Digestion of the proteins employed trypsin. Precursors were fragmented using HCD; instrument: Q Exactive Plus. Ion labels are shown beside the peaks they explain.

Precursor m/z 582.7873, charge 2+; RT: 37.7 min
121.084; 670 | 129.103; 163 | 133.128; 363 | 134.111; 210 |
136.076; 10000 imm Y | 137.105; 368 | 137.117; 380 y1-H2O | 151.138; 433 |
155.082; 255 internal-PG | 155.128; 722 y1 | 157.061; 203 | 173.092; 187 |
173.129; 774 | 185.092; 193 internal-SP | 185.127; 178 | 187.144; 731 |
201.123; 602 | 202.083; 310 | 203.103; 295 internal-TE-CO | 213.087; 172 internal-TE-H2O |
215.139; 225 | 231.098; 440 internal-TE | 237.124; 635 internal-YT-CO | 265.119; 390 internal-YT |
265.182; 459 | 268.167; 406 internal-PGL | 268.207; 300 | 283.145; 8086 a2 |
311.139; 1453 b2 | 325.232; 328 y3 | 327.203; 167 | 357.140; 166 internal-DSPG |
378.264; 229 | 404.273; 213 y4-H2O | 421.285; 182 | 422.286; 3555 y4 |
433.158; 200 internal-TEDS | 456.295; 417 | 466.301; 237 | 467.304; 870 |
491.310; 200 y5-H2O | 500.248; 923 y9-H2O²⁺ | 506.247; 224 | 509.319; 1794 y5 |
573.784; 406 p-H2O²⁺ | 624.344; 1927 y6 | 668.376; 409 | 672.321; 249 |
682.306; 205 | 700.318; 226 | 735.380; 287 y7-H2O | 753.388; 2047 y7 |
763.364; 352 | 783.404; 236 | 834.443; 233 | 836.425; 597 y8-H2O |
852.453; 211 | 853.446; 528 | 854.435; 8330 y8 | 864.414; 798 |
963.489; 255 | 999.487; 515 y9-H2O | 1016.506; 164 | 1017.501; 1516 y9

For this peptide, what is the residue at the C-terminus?
K, that is, lysine.

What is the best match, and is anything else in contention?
{"FYTEDSPGLK[Label:13C(6)15N(2)]": "almost certain, 99%"}

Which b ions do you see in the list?
b2.

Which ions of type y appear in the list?
y1, y3, y4, y5, y6, y7, y8 and y9.

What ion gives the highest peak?
What appears at m/z 136.076 is imm Y, namely the immonium ion of tyrosine.

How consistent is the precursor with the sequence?
Calculated m/z 582.7868 implies an error of +0.9 ppm.